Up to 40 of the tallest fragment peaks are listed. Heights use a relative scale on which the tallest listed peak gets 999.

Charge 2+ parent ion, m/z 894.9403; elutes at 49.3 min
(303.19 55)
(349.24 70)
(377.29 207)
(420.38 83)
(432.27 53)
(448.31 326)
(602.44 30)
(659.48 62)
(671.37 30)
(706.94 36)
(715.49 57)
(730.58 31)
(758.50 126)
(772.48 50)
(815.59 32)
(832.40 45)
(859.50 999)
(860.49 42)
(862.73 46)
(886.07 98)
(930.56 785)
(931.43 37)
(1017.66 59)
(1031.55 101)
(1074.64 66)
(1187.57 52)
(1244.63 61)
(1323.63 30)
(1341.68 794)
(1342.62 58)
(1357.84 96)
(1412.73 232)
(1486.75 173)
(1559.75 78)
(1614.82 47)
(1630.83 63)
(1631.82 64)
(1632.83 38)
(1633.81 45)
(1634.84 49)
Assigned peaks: 303.19 = y2, 432.27 = y3, 715.49 = y6, 772.48 = y7, 859.50 = y8, 1031.55 = y10, 1187.57 = y12, 1244.63 = y13, 1341.68 = y14, 671.37 = y14^2, 1412.73 = y15, 706.94 = y15^2, 377.29 = b1, 448.31 = b2, 602.44 = b4, 659.48 = b5, 758.50 = b6, 815.59 = b7, 930.56 = b8, 1017.66 = b9, 1074.64 = b10, 1357.84 = b13, 1486.75 = b14, 1614.82 = b15, 1323.63 = y14-H2O, 349.24 = a1, 420.38 = a2, 730.58 = a6, 886.07 = parent-H2O^2, 860.49 = y8 isotope, 931.43 = b8 isotope, 1342.62 = y14 isotope
Assignment: (tmt)-FAPGGVGDSGPGEEQR
Match confidence: secure
Modifications: a TMT 6/10/11-plex tag on the N-terminus
Elemental formula: C73[13C]4H118N21[15N]O27
Precursor error: +1.1 ppm
Explained intensity: 92%
Neutral mass: 1787.866 Da
Order taken from the database: P11-E13

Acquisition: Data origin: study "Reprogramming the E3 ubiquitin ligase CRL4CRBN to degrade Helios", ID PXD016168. The sample analysed here came from Homo sapiens. Conditions of this sample: run type: fraction series; strain: Jurkat; material: cells; health: T-cell acute lymphoblastic leukemia cell line; time: 4 hours; tmt channels: vehicle (DMSO) x3, ALV1 1 µM, ALV2 1 µM; fraction: 13. Peptides were generated by digestion with trypsin. MS2 spectra: CID, acquired on Orbitrap Fusion Lumos. Fragments were measured at unit resolution, so match them within 0.5 m/z.